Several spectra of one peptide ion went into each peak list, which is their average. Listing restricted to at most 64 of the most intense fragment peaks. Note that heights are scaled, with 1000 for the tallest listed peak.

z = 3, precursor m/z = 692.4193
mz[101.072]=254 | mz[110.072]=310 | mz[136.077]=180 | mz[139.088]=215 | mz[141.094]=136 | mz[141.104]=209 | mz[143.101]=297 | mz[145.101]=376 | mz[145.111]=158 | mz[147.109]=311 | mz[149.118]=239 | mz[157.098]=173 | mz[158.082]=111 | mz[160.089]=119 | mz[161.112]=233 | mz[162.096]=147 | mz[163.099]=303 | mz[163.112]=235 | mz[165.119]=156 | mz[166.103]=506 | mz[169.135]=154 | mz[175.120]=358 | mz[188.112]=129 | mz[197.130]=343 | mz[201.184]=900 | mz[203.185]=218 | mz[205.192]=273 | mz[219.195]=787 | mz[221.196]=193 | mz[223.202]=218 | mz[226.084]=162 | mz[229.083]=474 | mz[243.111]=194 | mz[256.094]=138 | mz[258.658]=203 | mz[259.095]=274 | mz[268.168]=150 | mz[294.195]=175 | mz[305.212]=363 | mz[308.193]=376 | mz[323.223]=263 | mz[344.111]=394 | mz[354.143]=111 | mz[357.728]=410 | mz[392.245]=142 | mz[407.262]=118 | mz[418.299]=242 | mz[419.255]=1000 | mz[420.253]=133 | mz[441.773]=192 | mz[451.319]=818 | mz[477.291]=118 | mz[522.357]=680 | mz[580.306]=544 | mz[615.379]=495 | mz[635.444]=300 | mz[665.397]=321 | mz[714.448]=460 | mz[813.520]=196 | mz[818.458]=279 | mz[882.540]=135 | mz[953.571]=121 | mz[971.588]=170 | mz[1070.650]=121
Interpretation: (itraq8)-NPVVVSAVQNQLAK(itraq8)
Conf.: 0.99
PTMs: an iTRAQ 8-plex tag on the N-terminus and an iTRAQ 8-plex tag on K14 | Calculated mass: 2074.2360 Da | Explained intensity: 28% | Backbone bonds with an ion: 9 of 13 | From protein: Putrescine aminotransferase (patA, P42588) | Position in protein: 100-113 | Taxon: Escherichia coli
Peak labels: 419.255 is b1, 451.319 is y1, 522.357 is y2, 615.379 is b3, 714.448 is b4, 305.212 is cleaved tag, 635.444 is y3, 101.072 is imm(Q), 813.520 is b5, 971.588 is b7, 882.540 is b6-H2O, 420.253 is b1 isotope, 953.571 is b7-H2O, 1070.650 is b8

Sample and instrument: The specimen is from Escherichia coli. Ion dissociation was performed by HCD.